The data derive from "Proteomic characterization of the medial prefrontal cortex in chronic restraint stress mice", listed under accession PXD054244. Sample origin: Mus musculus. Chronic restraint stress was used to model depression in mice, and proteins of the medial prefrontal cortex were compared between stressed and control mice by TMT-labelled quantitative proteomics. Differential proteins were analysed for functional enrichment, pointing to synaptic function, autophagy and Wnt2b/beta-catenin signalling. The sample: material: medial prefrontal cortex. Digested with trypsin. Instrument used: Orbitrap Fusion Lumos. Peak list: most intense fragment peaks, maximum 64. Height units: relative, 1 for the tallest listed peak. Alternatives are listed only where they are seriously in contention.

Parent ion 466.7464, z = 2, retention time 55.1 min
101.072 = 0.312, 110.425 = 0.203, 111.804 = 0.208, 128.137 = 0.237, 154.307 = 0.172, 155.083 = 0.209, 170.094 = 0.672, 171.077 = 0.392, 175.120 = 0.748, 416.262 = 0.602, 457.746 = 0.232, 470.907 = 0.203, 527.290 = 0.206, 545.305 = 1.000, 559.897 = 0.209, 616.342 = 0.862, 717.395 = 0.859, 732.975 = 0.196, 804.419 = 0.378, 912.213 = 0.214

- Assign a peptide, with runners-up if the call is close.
  1. QSTAEQLR: 99%

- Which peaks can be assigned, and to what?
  {"y4": 545.31, "y5": 616.34, "y6": 717.40, "y1": 175.12, "y3": 416.26, "y7": 804.42, "a1": 101.07, "prec-H2O^2": 457.75, "y4-H2O": 527.29}

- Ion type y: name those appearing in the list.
  y1, y3, y4, y5, y6 and y7.

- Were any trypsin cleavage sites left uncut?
  Zero missed sites.

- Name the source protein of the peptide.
  Neuronal pentraxin receptor (Nptxr, Q99J85), residues 122 to 129.